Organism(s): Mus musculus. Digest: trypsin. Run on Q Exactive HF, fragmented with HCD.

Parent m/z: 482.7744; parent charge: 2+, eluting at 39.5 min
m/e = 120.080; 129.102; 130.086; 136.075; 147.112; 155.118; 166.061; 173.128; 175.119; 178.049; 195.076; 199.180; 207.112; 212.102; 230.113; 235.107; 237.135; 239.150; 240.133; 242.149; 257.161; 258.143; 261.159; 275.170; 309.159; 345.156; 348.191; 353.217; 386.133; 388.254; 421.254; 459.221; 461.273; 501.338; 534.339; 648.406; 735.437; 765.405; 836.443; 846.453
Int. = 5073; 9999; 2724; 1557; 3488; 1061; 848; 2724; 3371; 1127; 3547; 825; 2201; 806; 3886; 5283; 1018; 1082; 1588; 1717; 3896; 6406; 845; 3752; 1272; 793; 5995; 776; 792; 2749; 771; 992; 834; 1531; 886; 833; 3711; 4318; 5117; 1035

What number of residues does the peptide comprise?
It contains 8 residues.

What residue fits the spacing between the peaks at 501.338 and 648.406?
Gap of 147.068 observed, consistent with residue mass 147.068 for phenylalanine (F).

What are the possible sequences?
{"TQSFLIQK": 0.99}

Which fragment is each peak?
120.080 = imm. F, 129.102 = y1-18, 130.086 = y1-17, 147.112 = y1, 212.102 = b2-18, 230.113 = b2, 257.161 = y2-18, 258.143 = y2-17, 275.170 = y2, 348.191 = SFL internal, 388.254 = y3, 461.273 = SFLI internal, 501.338 = y4, 648.406 = y5, 735.437 = y6